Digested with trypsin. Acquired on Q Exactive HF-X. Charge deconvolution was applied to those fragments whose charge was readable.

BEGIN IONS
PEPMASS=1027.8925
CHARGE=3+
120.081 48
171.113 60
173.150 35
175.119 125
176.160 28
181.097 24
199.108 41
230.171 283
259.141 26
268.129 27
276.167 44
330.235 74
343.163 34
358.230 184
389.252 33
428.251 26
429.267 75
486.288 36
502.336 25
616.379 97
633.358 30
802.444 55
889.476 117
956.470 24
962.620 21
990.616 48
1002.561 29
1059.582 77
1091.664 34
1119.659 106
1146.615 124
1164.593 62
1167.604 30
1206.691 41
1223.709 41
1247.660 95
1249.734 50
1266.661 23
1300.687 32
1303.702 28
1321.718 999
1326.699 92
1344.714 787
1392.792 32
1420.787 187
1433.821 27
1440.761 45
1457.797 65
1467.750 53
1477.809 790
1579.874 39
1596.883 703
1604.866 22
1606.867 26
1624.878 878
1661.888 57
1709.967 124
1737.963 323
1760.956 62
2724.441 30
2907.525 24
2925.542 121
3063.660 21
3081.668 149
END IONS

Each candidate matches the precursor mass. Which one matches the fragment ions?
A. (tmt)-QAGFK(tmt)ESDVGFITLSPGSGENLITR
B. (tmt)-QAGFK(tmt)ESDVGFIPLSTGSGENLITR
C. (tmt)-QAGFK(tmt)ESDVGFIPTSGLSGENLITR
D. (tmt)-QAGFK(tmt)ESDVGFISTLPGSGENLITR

C, sequence (tmt)-QAGFK(tmt)ESDVGFIPTSGLSGENLITR. Ion types: b and y; matched: 26 for A, 27 for B, 29 for C and 26 for D.

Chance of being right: 99%
Peak annotations: {"120.081": "F immonium", "171.113": "int. GL", "175.119": "y1", "181.097": "int. PT-H2O", "199.108": "int. PT", "230.171": "whole tag", "259.141": "y2-NH3", "276.167": "y2", "330.235": "a1", "343.163": "int. PTSG", "358.230": "b1", "389.252": "y3", "429.267": "b2", "486.288": "b3", "502.336": "y4", "616.379": "y5", "633.358": "b4", "802.444": "y7", "889.476": "y8", "962.620": "a5", "990.616": "b5", "1002.561": "y9", "1059.582": "y10", "1091.664": "a6", "1119.659": "b6", "1146.615": "y11", "1206.691": "b7", "1247.660": "y12", "1303.702": "b8-H2O", "1321.718": "b8", "1326.699": "y13-H2O", "1344.714": "y13", "1392.792": "a9", "1420.787": "b9", "1440.761": "y14-NH3", "1457.797": "y14", "1477.809": "b10", "1596.883": "a11", "1604.866": "y15", "1606.867": "b11-H2O", "1624.878": "b11", "1661.888": "y16", "1709.967": "a12", "1737.963": "b12", "1760.956": "y17", "2724.441": "y24", "3081.668": "prec"}